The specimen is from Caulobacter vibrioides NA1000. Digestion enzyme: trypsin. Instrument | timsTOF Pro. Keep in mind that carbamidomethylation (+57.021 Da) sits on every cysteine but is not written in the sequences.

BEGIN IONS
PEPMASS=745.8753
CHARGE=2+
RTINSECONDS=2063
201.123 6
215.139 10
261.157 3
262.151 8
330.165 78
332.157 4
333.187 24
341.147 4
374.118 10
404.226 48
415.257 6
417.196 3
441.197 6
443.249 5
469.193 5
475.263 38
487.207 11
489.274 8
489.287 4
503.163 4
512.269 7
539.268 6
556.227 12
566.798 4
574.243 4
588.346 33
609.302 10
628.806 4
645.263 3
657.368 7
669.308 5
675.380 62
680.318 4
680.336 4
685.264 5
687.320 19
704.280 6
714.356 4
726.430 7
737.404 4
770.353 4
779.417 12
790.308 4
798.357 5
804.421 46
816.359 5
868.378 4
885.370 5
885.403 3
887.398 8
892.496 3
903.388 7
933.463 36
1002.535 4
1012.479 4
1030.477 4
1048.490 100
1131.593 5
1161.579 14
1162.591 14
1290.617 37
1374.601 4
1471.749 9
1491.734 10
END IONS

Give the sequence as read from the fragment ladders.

Precursor: m/z 745.8753; charge: 2+; neutral mass: 1489.736 Da.

Stepping through the y ions from the C-terminus, beginning from water plus a proton (19.018):
y2 262.151: +243.133 = a gap that could be D + K, or R + S
y3 333.187: +71.036 = A
y4 404.226: +71.039 = A
y5 475.263: +71.037 = A
y6 588.346: +113.083 = L/I
y7 675.380: +87.034 = S
y8 804.421: +129.041 = E
y9 933.463: +129.042 = E
y10 1048.490: +115.027 = D
y11 1161.579: +113.089 = L/I
y12 1290.617: +129.038 = E
Subtract the last y ion from the whole peptide (MH+): 200.13 = a gap that could be L/I + S, or T + V

b ions in order from the N-terminus, measured from a proton (1.007):
b2 201.123: +200.116 = a gap that could be L/I + S, or T + V
b3 330.165: +129.042 = E
b4 443.249: +113.084 = L/I
b6 687.320: +244.071 = a gap that could be D + E, or M(+15.99) + P
b7 816.359: +129.039 = E
b8 903.388: +87.029 = S

Result: <200.116>ELDEESLAAA<243.133>, incomplete where a mass is shown. L = Leu or Ile.

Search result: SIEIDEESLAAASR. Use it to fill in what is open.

SI weighs 200.116, for the gap of 200.116.
SR weighs 243.133, for the gap of 243.133.
The peptide's calculated mass is 1489.726 Da.

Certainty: 99%
Assignments: 201.123 is b2, 262.151 is y2, 330.165 is b3, 333.187 is y3, 374.118 is internal-DEE, 404.226 is y4, 415.257 is a4, 443.249 is b4, 475.263 is y5, 487.207 is internal-EIDE, 588.346 is y6, 657.368 is y7-H2O, 669.308 is b6-H2O, 675.380 is y7, 687.320 is b6, 798.357 is b7-H2O, 804.421 is y8, 816.359 is b7, 903.388 is b8, 933.463 is y9, 1030.477 is y10-H2O, 1048.490 is y10, 1161.579 is y11, 1162.591 is y11 iso1, 1290.617 is y12